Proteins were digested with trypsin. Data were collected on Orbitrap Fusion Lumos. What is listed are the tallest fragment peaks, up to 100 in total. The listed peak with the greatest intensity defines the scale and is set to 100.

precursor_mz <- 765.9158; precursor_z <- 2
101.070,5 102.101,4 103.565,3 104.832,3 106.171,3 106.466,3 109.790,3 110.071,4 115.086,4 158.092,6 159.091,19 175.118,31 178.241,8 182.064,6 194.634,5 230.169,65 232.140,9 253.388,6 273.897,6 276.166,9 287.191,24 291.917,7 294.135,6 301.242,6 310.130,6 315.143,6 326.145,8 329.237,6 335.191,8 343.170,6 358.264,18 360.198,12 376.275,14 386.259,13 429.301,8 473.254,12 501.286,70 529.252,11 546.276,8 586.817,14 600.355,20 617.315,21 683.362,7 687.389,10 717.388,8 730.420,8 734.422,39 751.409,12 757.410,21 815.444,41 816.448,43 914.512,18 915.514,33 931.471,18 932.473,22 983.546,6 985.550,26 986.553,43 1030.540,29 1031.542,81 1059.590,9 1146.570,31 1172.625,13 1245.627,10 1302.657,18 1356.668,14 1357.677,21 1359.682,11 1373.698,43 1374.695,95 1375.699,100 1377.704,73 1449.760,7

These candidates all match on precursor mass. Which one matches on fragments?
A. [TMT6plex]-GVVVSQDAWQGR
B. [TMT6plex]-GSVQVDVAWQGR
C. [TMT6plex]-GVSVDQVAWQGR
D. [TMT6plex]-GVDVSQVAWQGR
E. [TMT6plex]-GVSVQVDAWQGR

(D)

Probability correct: 99%
Peak assignments:
- 101.070: Q immonium
- 158.092: y1-NH3
- 159.091: W immonium
- 175.118: y1
- 230.169: intact tag
- 232.140: y2
- 287.191: b1
- 343.170: y3-NH3
- 358.264: a2
- 360.198: y3
- 386.259: b2
- 501.286: b3
- 529.252: y4-NH3
- 546.276: y4
- 600.355: b4
- 617.315: y5
- 687.389: b5
- 815.444: b6
- 816.448: b6 M+1
- 914.512: b7
- 931.471: y8
- 985.550: b8
- 1030.540: y9